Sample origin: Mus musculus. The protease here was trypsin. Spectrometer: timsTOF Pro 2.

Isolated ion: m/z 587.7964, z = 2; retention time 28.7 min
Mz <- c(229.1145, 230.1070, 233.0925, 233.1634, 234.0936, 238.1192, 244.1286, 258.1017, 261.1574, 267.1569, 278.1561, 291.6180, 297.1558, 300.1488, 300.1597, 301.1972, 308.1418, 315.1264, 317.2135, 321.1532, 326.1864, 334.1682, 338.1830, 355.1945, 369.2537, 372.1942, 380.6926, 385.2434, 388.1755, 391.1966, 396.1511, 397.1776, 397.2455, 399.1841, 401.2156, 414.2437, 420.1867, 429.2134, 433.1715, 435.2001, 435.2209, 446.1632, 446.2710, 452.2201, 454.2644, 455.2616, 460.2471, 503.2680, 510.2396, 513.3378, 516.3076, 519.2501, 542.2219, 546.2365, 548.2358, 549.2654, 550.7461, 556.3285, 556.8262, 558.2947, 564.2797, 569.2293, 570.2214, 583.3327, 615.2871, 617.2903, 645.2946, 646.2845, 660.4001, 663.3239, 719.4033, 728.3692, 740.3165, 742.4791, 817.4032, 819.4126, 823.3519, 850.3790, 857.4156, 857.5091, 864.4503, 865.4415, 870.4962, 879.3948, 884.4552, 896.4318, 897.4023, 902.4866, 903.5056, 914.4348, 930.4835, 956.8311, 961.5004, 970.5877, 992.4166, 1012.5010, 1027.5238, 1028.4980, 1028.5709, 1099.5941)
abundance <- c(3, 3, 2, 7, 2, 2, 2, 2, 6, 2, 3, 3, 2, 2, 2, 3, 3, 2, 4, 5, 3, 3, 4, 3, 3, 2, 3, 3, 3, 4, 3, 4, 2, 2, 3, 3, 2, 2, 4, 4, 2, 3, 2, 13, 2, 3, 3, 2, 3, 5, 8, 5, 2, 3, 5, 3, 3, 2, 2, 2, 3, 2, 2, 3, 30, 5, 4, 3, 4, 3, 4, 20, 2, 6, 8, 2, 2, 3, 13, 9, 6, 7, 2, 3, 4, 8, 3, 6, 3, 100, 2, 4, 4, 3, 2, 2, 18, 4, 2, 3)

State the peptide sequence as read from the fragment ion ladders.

Precursor: m/z 587.7964; charge: 2+; neutral mass: 1173.578 Da.

We read the y series from the C-terminus, starting from water plus a proton (19.018):
y2 338.1830: +319.1652 = possibly R + Y
y3 452.2201: +114.0371 = N
y4 615.2871: +163.0670 = Y
y5 728.3692: +113.0821 = L/I
y6 857.4156: +129.0464 = E
y7 914.4348: +57.0192 = G
y8 1027.5238: +113.0890 = L/I
Final y -> MH+: 147.06 = F

What the steps support is FLGELYN[gap 319.1652]; they leave the rest open. I and L are not distinguished.

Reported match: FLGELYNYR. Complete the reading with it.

YR weighs 319.164, for the gap of 319.1652.
Peptide mass: 1173.582 Da (calculated).

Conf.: firm
Ions assigned: 233.16 -> a2, 261.16 -> b2, 308.14 -> y4 2+, 321.15 -> y2-NH3, 338.18 -> y2, 391.20 -> internal LYN, 429.21 -> y6 2+, 435.20 -> y3-NH3, 452.22 -> y3, 615.29 -> y4, 728.37 -> y5, 819.41 -> b7-H2O, 857.42 -> y6, 896.43 -> y7-H2O, 897.40 -> y7-NH3, 914.43 -> y7, 1027.52 -> y8
Looks chimeric with: DRPFFPGLVK (2+), giving 513.34 -> y5, 663.32 -> b5, 817.40 -> b7, 930.48 -> b8